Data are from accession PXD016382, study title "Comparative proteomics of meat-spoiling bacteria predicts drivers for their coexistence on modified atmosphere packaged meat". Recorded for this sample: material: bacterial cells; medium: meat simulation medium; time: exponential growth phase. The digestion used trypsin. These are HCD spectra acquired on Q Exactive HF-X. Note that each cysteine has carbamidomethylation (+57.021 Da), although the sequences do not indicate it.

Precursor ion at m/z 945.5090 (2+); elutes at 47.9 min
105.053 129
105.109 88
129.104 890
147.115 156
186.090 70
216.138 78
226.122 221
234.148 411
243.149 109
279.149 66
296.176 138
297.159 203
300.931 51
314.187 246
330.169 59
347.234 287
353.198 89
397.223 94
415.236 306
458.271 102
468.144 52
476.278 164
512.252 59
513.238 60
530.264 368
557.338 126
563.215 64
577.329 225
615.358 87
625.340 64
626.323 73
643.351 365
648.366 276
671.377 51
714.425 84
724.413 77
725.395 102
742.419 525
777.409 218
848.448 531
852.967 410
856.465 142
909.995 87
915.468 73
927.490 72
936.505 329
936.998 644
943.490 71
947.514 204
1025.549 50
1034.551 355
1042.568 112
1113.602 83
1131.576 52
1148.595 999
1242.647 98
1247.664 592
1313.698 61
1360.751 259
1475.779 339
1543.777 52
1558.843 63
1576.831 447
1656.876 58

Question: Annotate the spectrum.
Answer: y1 +K 147.12 | y2 +S 234.15 | y3 +L 347.23 | y4 +E 476.28 | y5 +T 577.33 | y6 +A 648.37 | y7 +E 777.41 | y8 +A 848.45 | y9 +V 947.51 | y10 +S 1034.55 | y11 +N 1148.60 | y12 +V 1247.66 | y13 +L 1360.75 | y14 +D 1475.78 | y15 +T 1576.83 | y16²⁺ +K 852.97 | y17²⁺ +N 910.00 | b2 +AN 186.09 | b3 +K 314.19 | b4 +T 415.24 | b5 +D 530.26 | b6 +L 643.35 | b7 +V 742.42 | b8 +N 856.47 | b9 +S 943.49 | b10 +V 1042.57 | b11 +A 1113.60 | b12 +E 1242.65 | b13 +A 1313.70 | b15 +TE 1543.78 | b16 +L 1656.88 | y1-H2O 129.10 | y2-H2O 216.14 | y4-H2O 458.27 | y11-NH3 1131.58 | b3-H2O 296.18 | b3-NH3 297.16 | b4-H2O 397.22 | b5-H2O 512.25 | b5-NH3 513.24 | b6-H2O 625.34 | b6-NH3 626.32 | b7-H2O 724.41 | b7-NH3 725.40 | b10-NH3 1025.55 | a6 615.36 | a7 714.43 | p-H2O²⁺ 936.51 | p-NH3²⁺ 937.00 | NK internal 243.15 | TDL internal 330.17

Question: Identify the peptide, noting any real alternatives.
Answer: ANKTDLVNSVAEATELSK (confidence 99%)

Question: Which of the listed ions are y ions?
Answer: y1, y2, y3, y4, y5, y6, y7, y8, y9, y10, y11, y12, y13, y14, y15, y16 and y17.

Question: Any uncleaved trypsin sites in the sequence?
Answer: 1, after K3.

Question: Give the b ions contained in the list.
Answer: b2, b3, b4, b5, b6, b7, b8, b9, b10, b11, b12, b13, b15 and b16.

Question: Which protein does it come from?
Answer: HU family DNA-binding protein (hbs, A0A1D2JWY2, Brochothrix thermosphacta), residues 2 to 19.